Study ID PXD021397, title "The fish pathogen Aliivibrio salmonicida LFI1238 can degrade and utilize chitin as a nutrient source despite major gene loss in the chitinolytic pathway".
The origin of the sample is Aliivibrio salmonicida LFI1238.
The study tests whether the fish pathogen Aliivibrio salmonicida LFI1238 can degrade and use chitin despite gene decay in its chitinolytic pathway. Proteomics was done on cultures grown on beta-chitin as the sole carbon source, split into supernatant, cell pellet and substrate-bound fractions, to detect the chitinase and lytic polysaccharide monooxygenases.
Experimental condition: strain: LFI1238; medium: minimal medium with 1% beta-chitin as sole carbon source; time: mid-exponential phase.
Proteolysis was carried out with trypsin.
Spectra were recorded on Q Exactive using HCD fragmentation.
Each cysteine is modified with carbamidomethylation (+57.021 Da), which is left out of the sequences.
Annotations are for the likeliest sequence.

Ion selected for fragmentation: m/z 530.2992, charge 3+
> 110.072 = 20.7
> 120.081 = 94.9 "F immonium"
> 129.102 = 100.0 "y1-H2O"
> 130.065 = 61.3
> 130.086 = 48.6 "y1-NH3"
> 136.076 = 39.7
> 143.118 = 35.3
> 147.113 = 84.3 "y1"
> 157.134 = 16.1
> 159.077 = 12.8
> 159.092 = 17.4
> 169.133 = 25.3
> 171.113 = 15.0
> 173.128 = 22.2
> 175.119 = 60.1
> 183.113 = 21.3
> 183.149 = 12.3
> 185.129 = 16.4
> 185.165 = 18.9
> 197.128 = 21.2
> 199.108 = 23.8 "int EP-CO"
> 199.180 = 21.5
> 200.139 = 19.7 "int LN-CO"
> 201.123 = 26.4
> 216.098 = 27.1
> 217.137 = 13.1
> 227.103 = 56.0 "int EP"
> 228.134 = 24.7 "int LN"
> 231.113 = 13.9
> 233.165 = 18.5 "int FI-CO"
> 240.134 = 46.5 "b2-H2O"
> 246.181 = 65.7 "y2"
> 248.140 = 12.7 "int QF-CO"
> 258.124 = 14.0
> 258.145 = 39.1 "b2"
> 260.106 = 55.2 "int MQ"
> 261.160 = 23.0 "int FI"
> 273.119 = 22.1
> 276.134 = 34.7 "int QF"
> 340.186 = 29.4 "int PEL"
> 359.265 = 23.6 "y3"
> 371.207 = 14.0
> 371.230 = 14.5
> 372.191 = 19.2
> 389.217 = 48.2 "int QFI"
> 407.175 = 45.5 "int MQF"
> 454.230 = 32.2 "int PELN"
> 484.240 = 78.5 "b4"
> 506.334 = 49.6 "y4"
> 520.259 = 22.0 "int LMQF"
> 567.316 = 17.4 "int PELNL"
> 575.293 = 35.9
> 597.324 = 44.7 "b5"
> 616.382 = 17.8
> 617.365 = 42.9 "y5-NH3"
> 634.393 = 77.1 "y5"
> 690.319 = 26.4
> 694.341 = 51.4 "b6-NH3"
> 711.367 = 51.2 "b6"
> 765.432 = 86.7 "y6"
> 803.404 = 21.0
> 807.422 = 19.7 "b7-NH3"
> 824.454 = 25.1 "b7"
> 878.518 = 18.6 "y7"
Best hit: KEPELNLMQFIVK 0.99
Elemental formula: C73H121N17O20S | Calculated mass: 1587.8695 Da | Precursor mass error: +4.0 ppm | Cleavages seen: 10 of 12 | From protein: Protein YihD (VSAL_I0047, B6ENZ7) | Precursor neutral mass: 1587.876 Da